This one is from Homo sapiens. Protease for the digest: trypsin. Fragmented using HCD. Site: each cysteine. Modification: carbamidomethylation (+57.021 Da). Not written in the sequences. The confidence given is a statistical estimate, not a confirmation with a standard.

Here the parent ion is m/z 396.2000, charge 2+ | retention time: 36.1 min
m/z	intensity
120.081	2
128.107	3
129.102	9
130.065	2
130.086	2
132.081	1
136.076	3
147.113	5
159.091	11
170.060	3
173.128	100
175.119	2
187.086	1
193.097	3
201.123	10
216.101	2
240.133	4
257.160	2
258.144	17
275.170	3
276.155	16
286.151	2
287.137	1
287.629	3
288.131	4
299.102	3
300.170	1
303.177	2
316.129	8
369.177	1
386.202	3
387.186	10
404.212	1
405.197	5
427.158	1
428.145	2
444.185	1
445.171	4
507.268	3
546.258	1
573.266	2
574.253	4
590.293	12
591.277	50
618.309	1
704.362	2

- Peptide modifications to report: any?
  Yes, deamidation on Q5.

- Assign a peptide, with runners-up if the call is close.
  SLWEQ[Deamidated]K [firm, 99%]

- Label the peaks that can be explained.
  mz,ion
129.102,y(1)-H2O
130.086,y(1)-NH3
147.113,y(1)
159.091,Imm-W
173.128,a(2)
201.123,b(2)
258.144,y(2)-H2O
276.155,y(2)
287.137,y(4)-H2O^2
287.629,y(4)-NH3^2
300.170,int LW
316.129,int WE
387.186,y(3)-H2O
405.197,y(3)
427.158,int WEQ[Deamidated]-H2O
445.171,int WEQ[Deamidated]
573.266,y(4)-H2O
574.253,y(4)-NH3
591.277,y(4)
704.362,y(5)

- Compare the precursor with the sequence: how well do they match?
  Computed m/z 396.2003, giving -0.8 ppm error.

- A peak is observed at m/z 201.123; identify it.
  m/z 201.123, ion b(2), the first 2 residues (SL), charge 1+.